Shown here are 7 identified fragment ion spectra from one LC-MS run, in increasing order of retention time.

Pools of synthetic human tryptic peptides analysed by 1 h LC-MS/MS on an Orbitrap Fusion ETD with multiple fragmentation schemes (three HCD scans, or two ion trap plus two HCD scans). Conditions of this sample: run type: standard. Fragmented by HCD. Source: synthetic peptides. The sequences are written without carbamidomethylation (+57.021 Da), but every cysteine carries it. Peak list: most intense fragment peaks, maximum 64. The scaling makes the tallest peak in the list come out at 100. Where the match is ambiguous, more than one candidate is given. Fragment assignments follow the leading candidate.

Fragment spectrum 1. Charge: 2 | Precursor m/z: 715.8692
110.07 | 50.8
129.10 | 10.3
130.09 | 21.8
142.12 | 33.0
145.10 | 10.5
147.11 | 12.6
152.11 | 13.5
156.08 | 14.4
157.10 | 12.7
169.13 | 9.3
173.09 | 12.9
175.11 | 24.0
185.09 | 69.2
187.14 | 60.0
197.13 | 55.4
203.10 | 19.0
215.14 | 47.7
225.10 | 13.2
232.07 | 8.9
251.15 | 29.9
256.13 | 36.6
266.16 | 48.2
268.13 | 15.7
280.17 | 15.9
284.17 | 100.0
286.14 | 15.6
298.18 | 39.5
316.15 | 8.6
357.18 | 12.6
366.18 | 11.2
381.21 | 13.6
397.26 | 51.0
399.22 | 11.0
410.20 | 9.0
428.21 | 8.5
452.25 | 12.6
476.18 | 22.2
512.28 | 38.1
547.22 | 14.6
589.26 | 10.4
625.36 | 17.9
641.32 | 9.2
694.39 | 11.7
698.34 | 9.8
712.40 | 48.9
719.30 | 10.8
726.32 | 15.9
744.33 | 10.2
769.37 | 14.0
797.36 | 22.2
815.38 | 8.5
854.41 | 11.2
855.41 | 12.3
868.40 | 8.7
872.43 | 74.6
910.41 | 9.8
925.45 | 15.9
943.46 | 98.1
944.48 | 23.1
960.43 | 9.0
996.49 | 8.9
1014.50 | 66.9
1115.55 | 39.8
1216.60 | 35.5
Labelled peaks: 284.17 [y2]; 943.46 [y8]; 872.43 [y7]; 185.09 [TT-H2O internal]; 1014.50 [y9]; 187.14 [a2]; 197.13 [b2-H2O]; 397.26 [y3]; 110.07 [immonium H]; 712.40 [y6]; 266.16 [y2-H2O]; 215.14 [b2]; 1115.55 [y10]; 298.18 [b3-H2O]; 512.28 [y4]; 1216.60 [y11]; 251.15 [LH internal]; 175.11 [TT-CO internal]; 476.18 [CSLD internal]; 130.09 [y1-NH3]; 203.10 [TT internal]; 625.36 [y5]; 925.45 [y8-H2O]; 173.09 [TA internal]; 147.11 [y1]; 855.41 [y7-NH3]; 694.39 [y6-H2O]; 366.18 [DLH internal]; 854.41 [y7-H2O]; 399.22 [b4-H2O]; 145.10 [TA-CO internal]; 129.10 [y1-H2O]; 232.07 [AC internal]; 996.49 [y9-H2O]; 316.15 [SLD internal]; 428.21 [y7-NH3++]
Proposed sequence: LTTTAACSLDLHK - 99%
Cleavages seen: 11 of 12

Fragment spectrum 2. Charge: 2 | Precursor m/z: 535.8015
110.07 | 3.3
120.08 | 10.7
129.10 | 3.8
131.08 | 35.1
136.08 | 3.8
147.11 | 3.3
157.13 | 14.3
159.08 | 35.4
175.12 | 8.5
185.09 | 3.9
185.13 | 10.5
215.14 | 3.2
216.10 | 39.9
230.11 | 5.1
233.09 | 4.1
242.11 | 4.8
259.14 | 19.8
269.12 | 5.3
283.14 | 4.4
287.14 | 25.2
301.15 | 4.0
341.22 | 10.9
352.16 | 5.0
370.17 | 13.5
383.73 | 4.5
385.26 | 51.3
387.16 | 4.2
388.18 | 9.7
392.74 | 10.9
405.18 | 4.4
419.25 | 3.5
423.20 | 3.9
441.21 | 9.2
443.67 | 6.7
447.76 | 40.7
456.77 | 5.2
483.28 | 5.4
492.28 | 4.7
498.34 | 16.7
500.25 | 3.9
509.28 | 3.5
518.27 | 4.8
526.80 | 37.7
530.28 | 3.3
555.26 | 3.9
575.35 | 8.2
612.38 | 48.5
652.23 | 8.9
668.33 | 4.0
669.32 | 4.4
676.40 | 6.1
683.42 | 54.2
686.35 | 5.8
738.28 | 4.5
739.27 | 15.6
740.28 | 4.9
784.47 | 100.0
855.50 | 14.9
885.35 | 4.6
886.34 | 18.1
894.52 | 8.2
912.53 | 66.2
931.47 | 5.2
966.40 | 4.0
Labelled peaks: 784.47 [y7]; 912.53 [y9]; 683.42 [y6]; 385.26 [y3]; 612.38 [y5]; 447.76 [y9-H2O++]; 216.10 [b3]; 526.80 [p-H2O++]; 159.08 [b2]; 131.08 [a2]; 287.14 [b4]; 259.14 [a4]; 498.34 [y4]; 855.50 [y8]; 370.17 [b5-H2O]; 392.74 [y7++]; 388.18 [b5]; 441.21 [b6-H2O]; 175.12 [y1]; 894.52 [y9-H2O]; 686.35 [b8]; 483.28 [y10-H2O++]; 269.12 [b4-H2O]; 456.77 [y9++]; 230.11 [GAT internal]; 492.28 [y10++]; 383.73 [y7-H2O++]; 669.32 [b8-NH3]; 301.15 [AGAT internal]; 668.33 [b8-H2O]; 555.26 [b7-H2O]; 419.25 [y8-H2O++]
Proposed sequence: SAGATANLPLR - 99%
Cleavages seen: 9 of 10

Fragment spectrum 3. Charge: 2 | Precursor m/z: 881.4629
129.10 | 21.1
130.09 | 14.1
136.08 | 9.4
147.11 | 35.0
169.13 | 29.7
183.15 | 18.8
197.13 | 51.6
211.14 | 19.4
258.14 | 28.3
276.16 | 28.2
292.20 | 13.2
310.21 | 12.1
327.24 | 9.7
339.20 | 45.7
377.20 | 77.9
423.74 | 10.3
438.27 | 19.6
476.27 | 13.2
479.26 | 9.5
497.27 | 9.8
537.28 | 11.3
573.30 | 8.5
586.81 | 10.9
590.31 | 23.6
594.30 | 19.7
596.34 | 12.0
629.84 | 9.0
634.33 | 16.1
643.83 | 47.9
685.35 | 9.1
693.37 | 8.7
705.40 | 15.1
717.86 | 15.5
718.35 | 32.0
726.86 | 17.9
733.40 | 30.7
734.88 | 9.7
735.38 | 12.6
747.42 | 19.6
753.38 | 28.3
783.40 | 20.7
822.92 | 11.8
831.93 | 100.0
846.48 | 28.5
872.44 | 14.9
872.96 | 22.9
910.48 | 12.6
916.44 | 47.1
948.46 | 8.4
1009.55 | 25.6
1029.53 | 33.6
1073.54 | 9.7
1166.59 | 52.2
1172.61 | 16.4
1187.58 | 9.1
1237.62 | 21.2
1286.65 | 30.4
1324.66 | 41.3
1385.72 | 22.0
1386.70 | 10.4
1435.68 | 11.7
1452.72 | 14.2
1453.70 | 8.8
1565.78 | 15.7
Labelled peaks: 831.93 [y14++]; 377.20 [y3]; 1166.59 [y9]; 197.13 [b2]; 643.83 [b11++]; 916.44 [y7]; 339.20 [PLQ internal]; 1324.66 [y11]; 147.11 [y1]; 1029.53 [y8]; 718.35 [y12-NH3++]; 733.40 [b7]; 1286.65 [b11]; 169.13 [a2]; 846.48 [b8]; 753.38 [y6]; 258.14 [y2-H2O]; 276.16 [y2]; 1009.55 [b9]; 590.31 [y5]; 872.96 [p-NH3++]; 1385.72 [b12]; 1237.62 [y10]; 129.10 [y1-H2O]; 783.40 [y13++]; 438.27 [b4]; 211.14 [PL internal]; 183.15 [PL-CO internal]; 726.86 [y12++]; 1172.61 [b10]; 634.33 [PLQSAH internal]; 717.86 [y12-H2O++]; 705.40 [a7]; 1452.72 [y12]; 130.09 [y1-NH3]; 292.20 [b3-H2O]; 476.27 [y4]; 735.38 [y6-H2O]; 310.21 [b3]; 596.34 [b6]; 822.92 [y14-H2O++]; 1435.68 [y12-NH3]; 586.81 [b10++]; 423.74 [b8++]; 497.27 [PLQSA internal]; 734.88 [b13-H2O++]; 136.08 [immonium Y]; 693.37 [b12++]
Proposed sequence: VPLQSAHLYYNVTEK - 99%
Cleavages seen: 14 of 14

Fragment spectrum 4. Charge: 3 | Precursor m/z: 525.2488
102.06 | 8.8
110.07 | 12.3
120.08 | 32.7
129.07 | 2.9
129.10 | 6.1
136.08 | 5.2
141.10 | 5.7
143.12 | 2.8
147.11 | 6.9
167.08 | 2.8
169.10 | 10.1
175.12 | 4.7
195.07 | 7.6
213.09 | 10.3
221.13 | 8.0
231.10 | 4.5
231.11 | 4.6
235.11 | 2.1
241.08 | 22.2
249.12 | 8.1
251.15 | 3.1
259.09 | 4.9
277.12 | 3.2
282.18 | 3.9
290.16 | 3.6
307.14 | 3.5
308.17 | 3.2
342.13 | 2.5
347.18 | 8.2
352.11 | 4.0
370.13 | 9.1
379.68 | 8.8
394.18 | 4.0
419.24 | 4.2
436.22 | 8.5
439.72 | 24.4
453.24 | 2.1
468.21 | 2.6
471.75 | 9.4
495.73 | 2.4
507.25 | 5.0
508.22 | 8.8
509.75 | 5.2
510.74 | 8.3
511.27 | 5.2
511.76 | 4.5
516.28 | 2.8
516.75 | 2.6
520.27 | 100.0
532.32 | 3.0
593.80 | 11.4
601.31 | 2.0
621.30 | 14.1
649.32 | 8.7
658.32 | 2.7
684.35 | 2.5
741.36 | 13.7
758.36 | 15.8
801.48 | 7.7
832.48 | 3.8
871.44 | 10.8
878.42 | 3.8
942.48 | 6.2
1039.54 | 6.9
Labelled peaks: 520.27 [y9++]; 120.08 [immonium F]; 241.08 [b2-H2O]; 758.36 [y6]; 621.30 [y5]; 110.07 [immonium H]; 593.80 [y10++]; 871.44 [y7]; 169.10 [PA internal]; 471.75 [y8++]; 370.13 [b3-H2O]; 379.68 [y6++]; 102.06 [a1]; 508.22 [y4]; 649.32 [y11-H2O++]; 436.22 [y7++]; 249.12 [EF-CO internal]; 1039.54 [y9]; 147.11 [y1]; 942.48 [y8]; 129.10 [y1-H2O]; 141.10 [PA-CO internal]; 511.27 [y9-H2O++]; 259.09 [b2]; 231.10 [a2]; 511.76 [y9-NH3++]; 419.24 [PALH internal]; 394.18 [y3]; 282.18 [PAL internal]; 307.14 [y2]; 277.12 [EF internal]; 251.15 [LH internal]; 658.32 [y11++]
Proposed sequence: EEEFPALHLNSCK - 99%
Cleavages seen: 11 of 12

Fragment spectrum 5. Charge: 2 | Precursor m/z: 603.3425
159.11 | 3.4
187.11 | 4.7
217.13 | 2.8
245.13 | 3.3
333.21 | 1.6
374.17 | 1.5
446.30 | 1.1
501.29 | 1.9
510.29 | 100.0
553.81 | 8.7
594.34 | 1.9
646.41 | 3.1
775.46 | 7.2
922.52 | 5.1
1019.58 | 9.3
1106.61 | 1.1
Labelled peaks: 510.29 [y9++]; 1019.58 [y9]; 553.81 [y10++]; 775.46 [y7]; 922.52 [y8]; 187.11 [b2]; 159.11 [a2]; 245.13 [PF internal]; 646.41 [y6]; 217.13 [PF-CO internal]; 501.29 [y9-H2O++]; 594.34 [p-H2O++]; 333.21 [y3]; 374.17 [PFE internal]; 1106.61 [y10]; 446.30 [y4]
Proposed sequence: VSPFETVISVK - 99%
Cleavages seen: 7 of 10

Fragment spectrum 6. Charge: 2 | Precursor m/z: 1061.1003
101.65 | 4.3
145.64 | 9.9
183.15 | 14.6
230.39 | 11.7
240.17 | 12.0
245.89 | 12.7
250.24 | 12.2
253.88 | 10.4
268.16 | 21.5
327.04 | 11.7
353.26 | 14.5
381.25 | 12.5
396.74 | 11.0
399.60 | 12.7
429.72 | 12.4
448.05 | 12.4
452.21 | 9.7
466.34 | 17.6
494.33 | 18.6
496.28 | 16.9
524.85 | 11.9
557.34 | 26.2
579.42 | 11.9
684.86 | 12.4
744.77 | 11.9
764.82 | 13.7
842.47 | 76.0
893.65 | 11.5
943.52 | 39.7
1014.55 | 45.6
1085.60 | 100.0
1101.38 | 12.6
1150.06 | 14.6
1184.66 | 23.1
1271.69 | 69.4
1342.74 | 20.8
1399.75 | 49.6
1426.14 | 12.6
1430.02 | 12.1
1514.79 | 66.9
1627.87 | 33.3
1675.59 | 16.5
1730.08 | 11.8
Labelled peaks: 1085.60 [y11]; 842.47 [y8]; 1271.69 [y13]; 1514.79 [y16]; 1399.75 [y15]; 1014.55 [y10]; 943.52 [y9]; 1627.87 [y17]; 557.34 [y5]; 1184.66 [y12]; 268.16 [LGP internal]; 1342.74 [y14]; 494.33 [b5]; 466.34 [a5]; 496.28 [PILDG internal]; 353.26 [a4]; 381.25 [b4]
Proposed sequence: LLGPILDGASVAATPSTPLATR - 99%
Cleavages seen: 12 of 21

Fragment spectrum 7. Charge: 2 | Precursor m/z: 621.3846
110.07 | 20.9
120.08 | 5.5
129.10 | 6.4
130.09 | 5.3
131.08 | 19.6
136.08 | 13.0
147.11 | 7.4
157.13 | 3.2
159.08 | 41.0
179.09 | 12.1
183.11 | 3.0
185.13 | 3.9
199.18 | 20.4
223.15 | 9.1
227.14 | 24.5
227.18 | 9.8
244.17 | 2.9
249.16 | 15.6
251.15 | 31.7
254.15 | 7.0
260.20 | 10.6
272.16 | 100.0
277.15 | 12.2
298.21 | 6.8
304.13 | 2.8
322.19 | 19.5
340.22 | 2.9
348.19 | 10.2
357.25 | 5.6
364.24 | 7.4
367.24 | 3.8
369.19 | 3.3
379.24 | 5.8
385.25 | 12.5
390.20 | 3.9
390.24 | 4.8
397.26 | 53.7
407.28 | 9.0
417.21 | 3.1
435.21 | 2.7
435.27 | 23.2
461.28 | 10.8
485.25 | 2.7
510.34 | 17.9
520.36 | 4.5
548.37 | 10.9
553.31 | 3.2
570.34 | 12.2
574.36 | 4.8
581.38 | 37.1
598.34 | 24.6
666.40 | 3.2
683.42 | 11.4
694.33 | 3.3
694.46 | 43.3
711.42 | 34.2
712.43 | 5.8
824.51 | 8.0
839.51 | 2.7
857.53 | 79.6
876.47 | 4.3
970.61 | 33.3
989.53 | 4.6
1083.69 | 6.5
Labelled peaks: 272.16 [b3]; 857.53 [y7]; 397.26 [y3]; 694.46 [y6]; 159.08 [b2]; 581.38 [y5]; 970.61 [y8]; 251.15 [LH internal]; 435.27 [IALH internal]; 110.07 [immonium H]; 199.18 [LL-CO internal]; 131.08 [a2]; 322.19 [ALH internal]; 510.34 [y4]; 249.16 [LY-CO internal]; 136.08 [immonium Y]; 385.25 [b4]; 277.15 [LY internal]; 461.28 [ALLY internal]; 260.20 [y2]; 227.18 [LL internal]; 223.15 [LH-CO internal]; 364.24 [LHL internal]; 147.11 [y1]; 254.15 [b3-H2O]; 298.21 [ALL internal]; 1083.69 [y9]; 129.10 [y1-H2O]; 379.24 [y3-H2O]; 357.25 [a4]; 130.09 [y1-NH3]; 185.13 [AL internal]; 367.24 [b4-H2O]; 157.13 [AL-CO internal]; 244.17 [a3]
Proposed sequence: SALLYIALHLK - 99%
Cleavages seen: 9 of 10